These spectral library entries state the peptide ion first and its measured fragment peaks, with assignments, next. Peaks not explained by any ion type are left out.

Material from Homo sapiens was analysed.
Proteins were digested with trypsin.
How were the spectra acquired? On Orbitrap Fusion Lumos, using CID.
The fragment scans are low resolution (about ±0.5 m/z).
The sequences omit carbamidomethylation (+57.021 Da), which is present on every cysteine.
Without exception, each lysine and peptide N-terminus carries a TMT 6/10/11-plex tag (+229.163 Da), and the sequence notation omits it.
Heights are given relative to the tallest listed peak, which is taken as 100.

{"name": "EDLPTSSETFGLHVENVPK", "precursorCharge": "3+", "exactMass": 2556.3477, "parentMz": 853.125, "mz": [376.30, 473.36, 526.51, 572.45, 586.54, 587.38, 588.43, 595.50, 659.84, 686.46, 687.46, 688.56, 697.71, 797.54, 815.56, 816.50, 822.79, 871.86, 872.51, 914.64, 915.65, 936.46, 993.88, 1042.97, 1051.65, 1052.62, 1088.57, 1089.49, 1171.58, 1189.59, 1190.64, 1393.72, 1506.76], "intensity": [14, 100, 28, 14, 7, 22, 8, 5, 6, 24, 8, 8, 14, 7, 63, 35, 90, 8, 34, 38, 19, 10, 54, 45, 19, 13, 11, 9, 6, 6, 5, 8, 28], "annotation": ["y1", "y2", "y7 2+", "y3", "b9-H2O 2+", "b3", "b3 13C", "b9 2+", "b10-H2O 2+", "y4", "y4 13C", "b11-H2O 2+", "b11 2+", "y5-H2O", "y5", "y5 13C", "b13 2+", "b14 2+", "b6", "y6", "y6 13C", "b15 2+", "b16 2+", "b17 2+ or y17 2+", "y7", "y7 13C", "b8", "b8 13C", "b9-H2O", "b9", "b9 13C", "b11", "b12"]}
Chance of being right: 99%

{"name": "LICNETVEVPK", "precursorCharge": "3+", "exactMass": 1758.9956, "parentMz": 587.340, "mz": [376.30, 377.21, 473.37, 474.27, 521.39, 530.36, 572.45, 594.93, 644.42, 701.49, 859.53, 960.54, 1059.71, 1188.69, 1287.74], "intensity": [21, 2, 87, 6, 21, 10, 8, 32, 100, 8, 2, 3, 3, 6, 2], "annotation": ["y1", "y1 13C", "y2", "y2 13C", "b7-H2O 2+", "b7 2+", "y3", "b8 2+", "b9 2+", "y4", "b5", "b6", "b7", "b8", "b9"]}
Chance of being right: 99%